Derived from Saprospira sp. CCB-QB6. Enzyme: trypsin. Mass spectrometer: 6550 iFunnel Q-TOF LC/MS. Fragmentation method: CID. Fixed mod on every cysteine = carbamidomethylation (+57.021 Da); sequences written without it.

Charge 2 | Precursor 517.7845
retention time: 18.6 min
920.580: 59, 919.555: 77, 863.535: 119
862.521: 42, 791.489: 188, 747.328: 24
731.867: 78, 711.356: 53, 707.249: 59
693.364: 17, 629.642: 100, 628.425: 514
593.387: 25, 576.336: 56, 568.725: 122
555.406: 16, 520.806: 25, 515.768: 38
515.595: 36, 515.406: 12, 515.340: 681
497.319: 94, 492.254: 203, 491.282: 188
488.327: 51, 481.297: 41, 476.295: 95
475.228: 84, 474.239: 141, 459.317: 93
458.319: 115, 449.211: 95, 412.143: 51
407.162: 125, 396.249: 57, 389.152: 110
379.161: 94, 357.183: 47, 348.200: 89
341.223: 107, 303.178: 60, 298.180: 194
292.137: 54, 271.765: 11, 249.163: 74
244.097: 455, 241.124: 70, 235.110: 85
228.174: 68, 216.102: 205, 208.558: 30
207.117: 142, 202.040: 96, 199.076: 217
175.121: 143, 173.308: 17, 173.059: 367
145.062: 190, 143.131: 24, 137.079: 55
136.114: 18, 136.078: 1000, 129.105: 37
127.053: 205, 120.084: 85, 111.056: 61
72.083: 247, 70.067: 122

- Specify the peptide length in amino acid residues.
  Residue count: 10.

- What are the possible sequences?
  {"N(deam)GAYLGGIIR": "99%"}

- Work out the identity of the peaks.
  136.08 [immonium Y]; 137.08 [immonium Y iso1]; 145.06 [a_2]; 173.06 [b_2]; 175.12 [y_1]; 207.12 [AY-CO internal]; 216.10 [a_3]; 235.11 [AY internal]; 244.10 [b_3]; 341.22 [LGGI internal]; 389.15 [b_4-H2O]; 396.25 [y_7++]; 407.16 [b_4]; 458.32 [y_4]; 515.34 [y_5]; 628.43 [y_6]; 791.49 [y_7]; 862.52 [y_8]; 919.56 [y_9]